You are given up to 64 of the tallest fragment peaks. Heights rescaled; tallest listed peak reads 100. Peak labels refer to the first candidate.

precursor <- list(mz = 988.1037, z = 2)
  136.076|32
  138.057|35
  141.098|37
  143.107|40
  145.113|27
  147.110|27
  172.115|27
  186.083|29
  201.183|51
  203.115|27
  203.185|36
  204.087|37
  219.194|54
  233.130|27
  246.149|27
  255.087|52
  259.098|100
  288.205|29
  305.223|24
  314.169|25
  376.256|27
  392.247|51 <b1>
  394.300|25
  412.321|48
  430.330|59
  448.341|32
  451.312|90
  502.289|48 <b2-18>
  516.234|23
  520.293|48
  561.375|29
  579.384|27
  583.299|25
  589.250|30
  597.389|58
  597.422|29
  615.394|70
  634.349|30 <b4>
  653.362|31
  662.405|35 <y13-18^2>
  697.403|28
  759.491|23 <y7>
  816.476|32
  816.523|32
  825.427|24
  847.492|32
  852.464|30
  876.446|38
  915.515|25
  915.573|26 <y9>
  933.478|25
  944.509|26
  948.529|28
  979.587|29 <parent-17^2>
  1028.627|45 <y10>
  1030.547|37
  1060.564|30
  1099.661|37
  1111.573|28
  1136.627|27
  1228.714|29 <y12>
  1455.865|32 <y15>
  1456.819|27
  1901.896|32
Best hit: [iTRAQ8plex]-SQGGIEALVGLVTTVAR
Estimated confidence: high, 90%
Error: +25.9 ppm | Bond coverage: 7 of 16 | Residues the ladder does not order: E6-A7, V9-G10, L11-R17

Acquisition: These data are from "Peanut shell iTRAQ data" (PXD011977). Sample from Arachis hypogaea. Sample conditions: run type: fraction series; material: shell; extract: high-pH reversed-phase peptide fraction; itraq channels: mixed treatment conditions. Enzymatic digestion was performed using trypsin. Analysis was carried out on TripleTOF 5600.